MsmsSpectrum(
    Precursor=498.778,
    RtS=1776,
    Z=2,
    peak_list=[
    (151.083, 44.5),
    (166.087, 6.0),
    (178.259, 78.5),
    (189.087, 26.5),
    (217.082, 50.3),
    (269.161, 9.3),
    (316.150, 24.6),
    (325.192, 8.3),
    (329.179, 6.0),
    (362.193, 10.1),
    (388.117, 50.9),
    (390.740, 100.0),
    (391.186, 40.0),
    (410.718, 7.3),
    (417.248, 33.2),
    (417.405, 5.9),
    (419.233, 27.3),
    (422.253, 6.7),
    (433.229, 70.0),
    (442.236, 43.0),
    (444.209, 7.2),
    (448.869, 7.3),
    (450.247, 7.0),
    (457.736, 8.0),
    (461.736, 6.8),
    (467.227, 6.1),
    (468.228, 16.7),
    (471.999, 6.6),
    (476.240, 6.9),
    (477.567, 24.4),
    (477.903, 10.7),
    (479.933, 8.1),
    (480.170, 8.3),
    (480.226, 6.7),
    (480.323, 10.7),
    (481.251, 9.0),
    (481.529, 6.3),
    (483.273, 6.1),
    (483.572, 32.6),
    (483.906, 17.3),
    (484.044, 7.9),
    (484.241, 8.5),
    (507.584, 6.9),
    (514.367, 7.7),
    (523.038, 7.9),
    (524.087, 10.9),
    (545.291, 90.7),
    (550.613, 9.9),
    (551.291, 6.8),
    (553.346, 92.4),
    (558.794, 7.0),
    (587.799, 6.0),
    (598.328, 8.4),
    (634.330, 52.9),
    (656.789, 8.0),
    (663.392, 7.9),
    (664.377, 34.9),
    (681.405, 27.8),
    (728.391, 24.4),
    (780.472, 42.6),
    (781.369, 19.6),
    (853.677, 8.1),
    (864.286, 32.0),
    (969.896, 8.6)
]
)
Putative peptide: SEVQGKVHL
Chance of being right: 99%
Could also be: none close
Formula: C43H73N13O14; Monoisotopic mass: 995.5400 Da; Bond coverage: 5 of 8; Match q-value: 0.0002
Matched peaks: y2 269.161 | y5 553.346 | y6 681.405 | y7 780.472 | y7^2+ 390.740 | b2 217.082 | b3 316.150 | b4 444.209 | b7 728.391 | b8^2+ 433.229 | y6-17 664.377 | a2 189.087 | internal GKVH 422.253

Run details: Biological source: Homo sapiens. Conditions of this sample: material: brain tumor tissue; clinical group: medulloblastoma; extract: HLA class I immunoprecipitation (W6/32). Which protease was used? None; the peptides were measured undigested. The spectra come from Orbitrap Fusion Lumos, and fragmentation was by CID.